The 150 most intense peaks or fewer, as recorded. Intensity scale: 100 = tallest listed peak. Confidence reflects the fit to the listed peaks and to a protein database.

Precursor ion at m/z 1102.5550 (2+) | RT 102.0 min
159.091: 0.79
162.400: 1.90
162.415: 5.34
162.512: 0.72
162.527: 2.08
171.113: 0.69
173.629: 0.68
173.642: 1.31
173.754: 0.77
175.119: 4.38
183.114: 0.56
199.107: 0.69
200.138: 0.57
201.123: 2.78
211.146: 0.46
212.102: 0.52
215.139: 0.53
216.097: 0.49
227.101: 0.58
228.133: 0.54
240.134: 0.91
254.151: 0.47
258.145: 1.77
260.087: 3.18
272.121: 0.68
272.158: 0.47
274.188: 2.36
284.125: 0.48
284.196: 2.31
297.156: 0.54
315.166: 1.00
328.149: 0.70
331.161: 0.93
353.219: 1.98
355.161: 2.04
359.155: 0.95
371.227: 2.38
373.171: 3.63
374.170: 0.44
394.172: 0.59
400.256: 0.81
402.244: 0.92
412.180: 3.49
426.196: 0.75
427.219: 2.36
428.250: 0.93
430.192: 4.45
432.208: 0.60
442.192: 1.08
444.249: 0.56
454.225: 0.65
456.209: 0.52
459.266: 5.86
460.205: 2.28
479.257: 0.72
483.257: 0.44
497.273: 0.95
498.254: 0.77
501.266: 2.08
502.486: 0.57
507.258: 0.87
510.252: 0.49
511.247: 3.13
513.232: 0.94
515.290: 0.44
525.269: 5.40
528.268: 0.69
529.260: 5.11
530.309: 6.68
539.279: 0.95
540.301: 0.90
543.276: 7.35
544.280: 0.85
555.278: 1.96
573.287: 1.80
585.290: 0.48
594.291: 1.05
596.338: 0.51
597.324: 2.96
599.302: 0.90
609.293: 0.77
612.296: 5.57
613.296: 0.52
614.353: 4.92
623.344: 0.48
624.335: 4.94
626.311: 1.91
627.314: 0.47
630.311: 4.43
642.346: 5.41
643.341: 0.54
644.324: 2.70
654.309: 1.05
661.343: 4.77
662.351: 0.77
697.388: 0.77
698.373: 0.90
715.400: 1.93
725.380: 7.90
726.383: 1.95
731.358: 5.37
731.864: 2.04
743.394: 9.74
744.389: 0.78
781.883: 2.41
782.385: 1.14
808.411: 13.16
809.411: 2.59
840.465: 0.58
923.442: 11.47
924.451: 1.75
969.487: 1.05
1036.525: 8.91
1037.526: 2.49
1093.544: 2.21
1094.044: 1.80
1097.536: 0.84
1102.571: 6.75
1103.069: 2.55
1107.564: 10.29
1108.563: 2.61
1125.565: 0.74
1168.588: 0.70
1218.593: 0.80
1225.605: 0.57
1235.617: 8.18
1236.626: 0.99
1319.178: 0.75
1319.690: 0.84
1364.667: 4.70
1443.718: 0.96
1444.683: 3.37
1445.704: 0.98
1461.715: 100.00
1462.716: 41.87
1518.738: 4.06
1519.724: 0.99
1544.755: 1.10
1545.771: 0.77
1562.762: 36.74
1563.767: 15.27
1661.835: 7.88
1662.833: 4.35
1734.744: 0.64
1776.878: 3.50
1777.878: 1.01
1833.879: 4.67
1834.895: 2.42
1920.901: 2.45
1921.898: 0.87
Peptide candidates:
- LGLSGDVTPEQALDFMAGQVR (0.99)
Mods: none | Elemental formula: C95H154N26O32S | Mass error: +0.5 ppm | Share of listed intensity explained: 81% | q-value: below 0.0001 | Protein match: Mammalian cell entry related domain protein (Pden_2692, A1B5I5) | Location: 363-383 | Organism: Paracoccus denitrificans
Ions assigned:
175.119,y1
274.188,y2
402.244,y3
459.266,y4
530.309,y5
661.343,y6
808.411,y7
923.442,y8
1036.525,y9
1107.564,y10
1235.617,y11
1364.667,y12
1461.715,y13
731.358,y13(2+)
1562.762,y14
781.883,y14(2+)
1661.835,y15
1776.878,y16
1833.879,y17
1920.901,y18
171.113,b2
284.196,b3
371.227,b4
428.250,b5
543.276,b6
642.346,b7
743.394,b8
969.487,b10
1097.536,b11
1168.588,b12
644.324,y6-17
1218.593,y11-17
1443.718,y13-18
1444.683,y13-17
1544.755,y14-18
353.219,b4-18
525.269,b6-18
624.335,b7-18
725.380,b8-18
400.256,a5
614.353,a7
715.400,a8
1093.544,precursor-18(2+)
183.114,internal LS-18
199.107,internal TP
200.138,internal QV-28
201.123,internal LS
227.101,internal PE
228.133,internal QV
240.134,internal GLS-18
258.145,internal GLS
260.087,internal SGD
272.121,internal GDV
315.166,internal GLSG
328.149,internal TPE
355.161,internal PEQ
359.155,internal SGDV
373.171,internal LSGD
426.196,internal PEQA
427.219,internal VTPE
456.209,internal TPEQ
539.279,internal PEQAL
654.309,internal PEQALD
544.280,b6 M+1
662.351,y6 M+1
726.383,b8-18 M+1
731.864,y13(2+) M+1
782.385,y14(2+) M+1
809.411,y7 M+1
924.451,y8 M+1
1037.526,y9 M+1
1094.044,precursor-18(2+) M+1
1108.563,y10 M+1
1236.626,y11 M+1
1462.716,y13 M+1
1545.771,y14-18 M+1
1563.767,y14 M+1
1662.833,y15 M+1
1777.878,y16 M+1
1834.895,y17 M+1
1921.898,y18 M+1

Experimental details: Species: Paracoccus denitrificans SD1. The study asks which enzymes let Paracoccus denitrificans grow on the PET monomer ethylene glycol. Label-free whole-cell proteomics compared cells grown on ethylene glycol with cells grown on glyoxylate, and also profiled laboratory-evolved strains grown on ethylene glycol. Recorded for this sample: material: cells. The digest was prepared with trypsin. MS/MS on Orbitrap Exploris 480, fragmentation by HCD.